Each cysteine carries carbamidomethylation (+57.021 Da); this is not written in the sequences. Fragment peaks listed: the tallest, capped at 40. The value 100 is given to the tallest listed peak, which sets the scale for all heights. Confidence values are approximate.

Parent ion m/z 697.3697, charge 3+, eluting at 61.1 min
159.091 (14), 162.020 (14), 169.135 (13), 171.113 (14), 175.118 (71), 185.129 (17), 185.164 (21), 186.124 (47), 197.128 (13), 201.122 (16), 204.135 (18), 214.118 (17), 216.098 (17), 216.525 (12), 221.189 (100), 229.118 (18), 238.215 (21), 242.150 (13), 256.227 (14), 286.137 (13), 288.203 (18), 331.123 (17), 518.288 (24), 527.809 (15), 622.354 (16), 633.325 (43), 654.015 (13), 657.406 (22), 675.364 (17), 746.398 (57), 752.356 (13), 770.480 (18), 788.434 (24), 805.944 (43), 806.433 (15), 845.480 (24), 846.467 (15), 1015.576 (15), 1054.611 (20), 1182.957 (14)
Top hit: ALFEGTDVIEGLVLDTELR
Conf.: 90%
Mods: none
Calculated monoisotopic mass: 2089.0943 Da
Explained intensity: 31%
Cleavages seen: 8 of 18
Protein match: Aminopeptidase N (FRAAL1858, Q0RPM3)
Position in protein: 667-685
Order taken from the database: A1-L2, F3-E10, G11-L12, T16-E17
Ion assignments: {"y1": 175.118, "y6": 746.398, "y5": 633.325, "y7": 845.480, "y4": 518.288, "y2": 288.203, "b2": 185.129, "y9": 1015.576, "y15-H2O++": 806.433}

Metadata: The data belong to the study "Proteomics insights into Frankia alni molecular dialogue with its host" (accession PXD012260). This one is from Frankia alni ACN14a. Sample details: strain: ACN14a. Digest: trypsin. These spectra were measured on Q Exactive.